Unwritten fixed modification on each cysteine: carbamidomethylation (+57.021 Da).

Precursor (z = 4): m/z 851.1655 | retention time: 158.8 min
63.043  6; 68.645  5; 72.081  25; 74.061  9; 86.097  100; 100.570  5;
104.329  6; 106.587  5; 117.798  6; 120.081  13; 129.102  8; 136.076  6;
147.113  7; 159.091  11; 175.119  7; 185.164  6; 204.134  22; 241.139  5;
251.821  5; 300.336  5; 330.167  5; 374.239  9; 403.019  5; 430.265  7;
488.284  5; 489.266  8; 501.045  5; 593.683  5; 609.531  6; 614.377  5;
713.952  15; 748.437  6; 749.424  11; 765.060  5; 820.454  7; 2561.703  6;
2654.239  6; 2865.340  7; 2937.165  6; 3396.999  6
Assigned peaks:
m/z 86.097: L/I immonium
m/z 72.081: V immonium
m/z 204.134: y2
m/z 120.081: F immonium
m/z 159.091: W immonium
m/z 74.061: y1(2+)
m/z 374.239: y4
m/z 129.102: y1-18
m/z 147.113: y1
m/z 748.437: y7
m/z 2654.239: b26
m/z 488.284: y5
m/z 330.167: internal EVT
Assignment: TVHASAVGAWGEFEVTHDNSDITSAAFLNGIGK
Assignment confidence: weak, 60%
Not ruled out: something else (weak, 40%)

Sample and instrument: Species: Cryptococcus neoformans VNI. Sample conditions: strain: clinical isolate 2807 (VNI); material: cytoplasmic protein extract of yeast cells; medium: minimal medium. The enzyme used for digestion was trypsin. Source instrument: Q Exactive HF.